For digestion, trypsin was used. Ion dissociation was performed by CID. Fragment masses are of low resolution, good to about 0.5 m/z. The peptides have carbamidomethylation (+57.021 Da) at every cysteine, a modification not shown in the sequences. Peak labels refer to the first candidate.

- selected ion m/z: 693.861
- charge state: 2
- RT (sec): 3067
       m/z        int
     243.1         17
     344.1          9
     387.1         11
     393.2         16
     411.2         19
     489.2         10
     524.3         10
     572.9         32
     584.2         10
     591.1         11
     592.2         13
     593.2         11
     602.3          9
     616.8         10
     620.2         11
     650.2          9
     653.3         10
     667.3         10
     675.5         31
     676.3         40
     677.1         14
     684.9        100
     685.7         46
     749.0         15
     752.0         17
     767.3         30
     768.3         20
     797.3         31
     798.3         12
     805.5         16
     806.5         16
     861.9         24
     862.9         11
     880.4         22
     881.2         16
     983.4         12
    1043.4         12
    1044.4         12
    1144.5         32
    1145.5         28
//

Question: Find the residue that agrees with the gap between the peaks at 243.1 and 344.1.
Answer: Subtraction gives 101.0, which matches the residue mass of threonine (T) (101.0).

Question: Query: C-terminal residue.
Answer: K, that is, lysine.

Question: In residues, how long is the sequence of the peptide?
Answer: The peptide is 11 residues long.

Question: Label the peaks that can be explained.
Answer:
243.1  b2+
344.1  b3+
393.2  y3-H2O+
411.2  y3+
489.2  b4-H2O+
524.3  y4+
572.9  y9++
602.3  b5-H2O+
620.2  b5+
653.3  y5+
684.9  precursor-H2O++
767.3  y6+
880.4  y7+
881.2  y7+ isotope
1043.4  y8+
1144.5  y9+
1145.5  y9+ isotope

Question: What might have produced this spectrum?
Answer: LETYINEITYK
Certainty: near certain
Alternative assignments: -